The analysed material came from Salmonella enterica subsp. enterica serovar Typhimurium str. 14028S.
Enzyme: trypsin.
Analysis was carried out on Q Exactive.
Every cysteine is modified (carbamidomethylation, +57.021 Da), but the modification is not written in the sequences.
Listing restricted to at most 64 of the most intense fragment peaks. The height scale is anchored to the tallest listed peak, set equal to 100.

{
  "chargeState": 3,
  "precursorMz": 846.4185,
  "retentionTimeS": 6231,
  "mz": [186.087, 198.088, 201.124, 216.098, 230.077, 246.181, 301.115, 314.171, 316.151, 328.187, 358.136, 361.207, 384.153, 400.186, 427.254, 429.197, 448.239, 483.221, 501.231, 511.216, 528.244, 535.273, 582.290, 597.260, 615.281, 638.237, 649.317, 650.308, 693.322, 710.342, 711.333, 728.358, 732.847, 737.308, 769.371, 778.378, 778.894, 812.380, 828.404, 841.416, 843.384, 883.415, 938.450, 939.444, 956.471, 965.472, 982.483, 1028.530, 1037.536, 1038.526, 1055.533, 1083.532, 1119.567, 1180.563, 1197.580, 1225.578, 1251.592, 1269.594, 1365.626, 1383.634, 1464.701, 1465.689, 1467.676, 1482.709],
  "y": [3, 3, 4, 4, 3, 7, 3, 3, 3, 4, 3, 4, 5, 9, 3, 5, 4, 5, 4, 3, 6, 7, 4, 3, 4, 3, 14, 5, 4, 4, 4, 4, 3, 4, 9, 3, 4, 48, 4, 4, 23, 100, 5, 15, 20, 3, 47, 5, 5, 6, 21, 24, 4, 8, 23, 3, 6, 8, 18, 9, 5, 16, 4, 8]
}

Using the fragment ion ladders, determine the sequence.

Precursor m/z = 846.4185, charge = 3+, neutral mass = 2536.234 Da.

y ions, from the C-terminus, starting at water plus a proton (19.018):
y2 246.181: +227.163 = a gap consistent with K + V
y3 361.207: +115.026 = D
y4 448.239: +87.032 = S
y5 535.273: +87.034 = S
y6 649.317: +114.044 = N
y7 812.380: +163.063 = Y
y8 883.415: +71.035 = A
y9 982.483: +99.068 = V
y10 1083.532: +101.049 = T
y11 1197.580: +114.048 = N
y13 1383.634: +186.054 = a gap consistent with A + D, or E + G
y14 1482.709: +99.075 = V
Remaining mass between the last y ion and MH+: 1054.53 = a gap, not read here

Take a proton (1.007) as the start and read the b series from the N-terminus:
b 400.186: +399.179 = a gap, not read here
b 528.244: +128.058 = Q
b 615.281: +87.037 = S
b 728.358: +113.077 = L/I
b 843.384: +115.026 = D
b 956.471: +113.087 = L/I
b 1055.533: +99.062 = V

Sequence with mass gaps: [399.179]QSLDLVV[186.054]NTVAYNSSD[227.163]. L stands for leucine or isoleucine, which have the same mass.

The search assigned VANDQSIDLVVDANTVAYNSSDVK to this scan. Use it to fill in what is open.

399.179: VAND, 399.175 by calculation
186.054: DA, 186.064 by calculation
227.163: VK, 227.163 by calculation
Whole peptide: calculated 2536.229 Da, measured 2536.234.

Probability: 99%
What each peak is: y8 = 883.42 | y7 = 812.38 | y9 = 982.48 | y10 = 1083.53 | b8 = 843.38 | y11 = 1197.58 | b10 = 1055.53 | b9 = 956.47 | y13-H2O = 1365.63 | y14-NH3 = 1465.69 | b9-NH3 = 939.44 | y6 = 649.32 | y13 = 1383.63 | b4 = 400.19 | y11-NH3 = 1180.56 | y14 = 1482.71 | y2 = 246.18 | y5 = 535.27 | y12-NH3 = 1251.59 | b10-NH3 = 1038.53 | b5 = 528.24 | b10-H2O = 1037.54 | y14-H2O = 1464.70 | b9-H2O = 938.45 | y4 = 448.24 | int. SI = 201.12 | b7 = 728.36 | b7-H2O = 710.34 | b7-NH3 = 711.33 | int. QS = 216.10 | y3 = 361.21 | b6 = 615.28 | int. DLV = 328.19 | int. AND = 301.12 | int. VVD = 314.17 | int. NDQ = 358.14 | int. QS-H2O = 198.09 | y14-H2O^2 = 732.85 | b6-H2O = 597.26 | int. DLVV = 427.25 | int. ND = 230.08 | b5-NH3 = 511.22 | y9-NH3 = 965.47 | y6-H2O^2 = 316.15 | int. AN = 186.09